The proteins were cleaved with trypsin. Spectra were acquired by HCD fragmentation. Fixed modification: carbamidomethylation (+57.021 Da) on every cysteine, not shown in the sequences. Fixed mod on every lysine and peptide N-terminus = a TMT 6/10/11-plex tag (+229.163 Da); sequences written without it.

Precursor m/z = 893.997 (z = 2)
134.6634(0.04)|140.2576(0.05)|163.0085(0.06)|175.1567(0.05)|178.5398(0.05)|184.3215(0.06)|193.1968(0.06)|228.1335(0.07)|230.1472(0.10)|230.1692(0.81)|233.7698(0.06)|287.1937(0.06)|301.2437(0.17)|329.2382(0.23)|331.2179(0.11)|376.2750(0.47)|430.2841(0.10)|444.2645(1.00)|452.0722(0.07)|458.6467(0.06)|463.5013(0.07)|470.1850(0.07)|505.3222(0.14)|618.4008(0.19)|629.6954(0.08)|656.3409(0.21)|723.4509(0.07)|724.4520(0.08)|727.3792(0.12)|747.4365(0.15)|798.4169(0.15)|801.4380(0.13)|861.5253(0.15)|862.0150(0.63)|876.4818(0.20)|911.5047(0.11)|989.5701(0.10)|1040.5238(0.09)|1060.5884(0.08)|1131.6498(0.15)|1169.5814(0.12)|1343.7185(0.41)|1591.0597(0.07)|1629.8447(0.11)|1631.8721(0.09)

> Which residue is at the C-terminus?
Lysine (K).

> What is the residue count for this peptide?
It has 12 residues.

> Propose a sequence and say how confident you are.
VDPDAALEELEK [0.99]

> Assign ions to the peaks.
intact tag 230.1692
a1 301.2437
b1 329.2382
y1 376.2750
b2 444.2645
y2 505.3222
y3 618.4008
b4 656.3409
b5 727.3792
y4 747.4365
b6 798.4169
y5 876.4818
b7 911.5047
y6 989.5701
y7 1060.5884
y8 1131.6498
b9 1169.5814
y10 1343.7185

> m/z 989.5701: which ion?
m/z 989.5701 is labelled y6, which refers to the last 6 residues (LEELEK), charge 1+.

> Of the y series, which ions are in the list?
y1, y2, y3, y4, y5, y6, y7, y8 and y10.

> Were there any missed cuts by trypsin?
Count: 0.